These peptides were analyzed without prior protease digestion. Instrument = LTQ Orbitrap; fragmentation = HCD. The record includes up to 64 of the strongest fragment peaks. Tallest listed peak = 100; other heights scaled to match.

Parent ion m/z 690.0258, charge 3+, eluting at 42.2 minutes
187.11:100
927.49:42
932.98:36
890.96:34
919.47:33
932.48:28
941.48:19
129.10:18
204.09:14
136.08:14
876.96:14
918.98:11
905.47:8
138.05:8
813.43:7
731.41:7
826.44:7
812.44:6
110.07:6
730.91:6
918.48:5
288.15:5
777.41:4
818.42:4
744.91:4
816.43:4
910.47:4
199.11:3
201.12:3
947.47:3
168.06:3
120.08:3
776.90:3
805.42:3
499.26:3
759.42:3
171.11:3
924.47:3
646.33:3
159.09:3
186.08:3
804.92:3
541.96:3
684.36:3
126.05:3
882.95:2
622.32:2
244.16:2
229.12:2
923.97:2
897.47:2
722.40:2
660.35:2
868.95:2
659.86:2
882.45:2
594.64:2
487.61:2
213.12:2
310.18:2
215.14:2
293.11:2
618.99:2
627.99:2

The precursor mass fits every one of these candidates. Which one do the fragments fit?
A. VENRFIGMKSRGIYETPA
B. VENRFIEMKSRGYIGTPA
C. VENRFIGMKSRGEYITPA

A (VENRFIGMKSRGIYETPA). Ion matches (b and y): 13 for A, 8 for B and 11 for C.

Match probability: 99%
Annotated peaks:
- imm(F), 120.08
- imm(Y), 136.08
- int. IG, 171.11
- y2, 187.11
- int. TP, 199.11
- a2, 201.12
- b2, 229.12
- y3, 288.15
- int. YE, 293.11
- b4, 499.26
- b5, 646.33
- b11++, 659.86
- b13++, 744.91
- b6, 759.42
- y14-NH3++, 776.90
- y14-NH3++ 13C, 777.41
- b7, 816.43
- b14++, 826.44
- b15-NH3++, 882.45
- b15-NH3++ 13C, 882.95
- b15++, 890.96
- a8, 919.47
- b16-H2O++, 932.48
- b16-NH3++, 932.98
- b16++, 941.48
- b8, 947.47